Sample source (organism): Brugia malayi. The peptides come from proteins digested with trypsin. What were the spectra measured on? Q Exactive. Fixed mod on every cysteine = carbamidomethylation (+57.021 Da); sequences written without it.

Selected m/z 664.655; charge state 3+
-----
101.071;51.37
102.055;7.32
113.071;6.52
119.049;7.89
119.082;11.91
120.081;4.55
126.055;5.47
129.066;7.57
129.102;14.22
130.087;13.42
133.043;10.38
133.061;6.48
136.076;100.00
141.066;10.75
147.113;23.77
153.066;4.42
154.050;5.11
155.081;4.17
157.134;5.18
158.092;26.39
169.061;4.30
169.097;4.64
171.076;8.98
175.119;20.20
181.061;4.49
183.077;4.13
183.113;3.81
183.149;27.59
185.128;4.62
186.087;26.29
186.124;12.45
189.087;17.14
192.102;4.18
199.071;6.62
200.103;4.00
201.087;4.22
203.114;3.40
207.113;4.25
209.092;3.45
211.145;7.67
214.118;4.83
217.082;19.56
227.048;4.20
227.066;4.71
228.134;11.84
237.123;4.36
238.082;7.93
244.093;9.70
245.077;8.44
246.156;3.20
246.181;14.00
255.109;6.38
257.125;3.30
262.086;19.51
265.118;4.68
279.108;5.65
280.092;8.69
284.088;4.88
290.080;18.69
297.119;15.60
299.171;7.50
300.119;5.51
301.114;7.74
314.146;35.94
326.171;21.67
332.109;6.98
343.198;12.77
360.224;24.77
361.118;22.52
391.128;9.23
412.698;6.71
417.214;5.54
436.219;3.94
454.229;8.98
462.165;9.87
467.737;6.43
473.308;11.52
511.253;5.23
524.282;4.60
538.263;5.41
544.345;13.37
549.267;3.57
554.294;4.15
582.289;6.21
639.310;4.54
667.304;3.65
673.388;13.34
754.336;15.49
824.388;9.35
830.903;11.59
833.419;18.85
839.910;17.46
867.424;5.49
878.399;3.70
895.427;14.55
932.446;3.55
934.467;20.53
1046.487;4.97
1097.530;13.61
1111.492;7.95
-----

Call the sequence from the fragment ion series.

In neutral form, the 3+ precursor at m/z 664.655 has a mass of 1990.943 Da.

Reading from the C-terminal end, the y series starts at water plus a proton (19.018):
y1 147.113: +128.095 = K
y2 246.181: +99.068 = V
y3 360.224: +114.043 = N
y4 473.308: +113.084 = L/I
y5 544.345: +71.037 = A
y6 673.388: +129.043 = E
y7 833.419: +160.031 = C(+57.02)
y8 934.467: +101.048 = T
y9 1097.530: +163.063 = Y
From the end of the y ladder to the whole peptide (MH+): 894.42 = an unresolved gap

b series, N-terminal end first, starting from the mass of a proton (1.007):
b2 186.087: +185.080 = possibly A + N, or G + Q (order not shown)
b3 314.146: +128.059 = Q
b5 524.282: +210.136 = possibly L/I + P (order not shown)
b6 639.310: +115.028 = D
b8 824.388: +185.078 = possibly A + N, or G + Q (order not shown)
b9 895.427: +71.039 = A

These steps get as far as [185.080]Q[210.136]D[185.078]AYTCEALNVK, leaving the gaps open. L is written for L/I.

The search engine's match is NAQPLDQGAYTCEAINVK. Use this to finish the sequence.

185.080 Da is NA, whose residues add up to 185.080.
210.136 Da is PL, whose residues add up to 210.137.
185.078 Da is QG, whose residues add up to 185.080.
Its calculated mass is 1990.942 Da, and the precursor gives 1990.943.

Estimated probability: 0.99
Peak annotations: y1 +K = 147.113; y2 +V = 246.181; y3 +N = 360.224; y4 +I = 473.308; y5 +A = 544.345; y6 +E = 673.388; y7 +C = 833.419; y7^2 = 417.214; y8 +T = 934.467; y8^2 = 467.737; y9 +Y = 1097.530; y9^2 = 549.267; y15^2 = 839.910; b2 +NA = 186.087; b3 +Q = 314.146; b5 +PL = 524.282; b6 +D = 639.310; b8 +QG = 824.388; b9 +A = 895.427; y1-H2O = 129.102; y1-NH3 = 130.087; y3-NH3 = 343.198; y15-H2O^2 = 830.903; b2-NH3 = 169.061; b3-NH3 = 297.119; b9-NH3 = 878.399; a2 = 158.092; internal GA = 129.066; internal AI-CO = 157.134; internal EA-H2O = 183.077; internal PL-CO = 183.149; internal AI = 185.128; internal NV-CO = 186.124; internal AQ = 200.103; internal EA = 201.087; internal PL = 211.145; internal NV = 214.118; internal IN = 228.134; internal YT-CO = 237.123; internal DQ = 244.093; internal QGA = 257.125; internal TC = 262.086; internal YT = 265.118; internal CE = 290.080; internal AIN = 299.171; internal DQG = 301.114; internal PLD = 326.171; internal CEA = 361.118; internal TCE = 391.128; internal QPLD = 454.229; internal TCEA = 462.165; internal PLDQG = 511.253; internal PLDQGA = 582.289; immonium Q = 101.071; immonium E = 102.055; immonium C(cam) = 133.043; immonium Y = 136.076
Probable co-eluting peptide: SEDELSETFDR, 2+, precursor 664.29. Ions: y1 = 175.119; b2 = 217.082; b3 = 332.109; y4 = 538.263; y5 = 667.304; y6 = 754.336; y7 = 867.424; y9 = 1111.492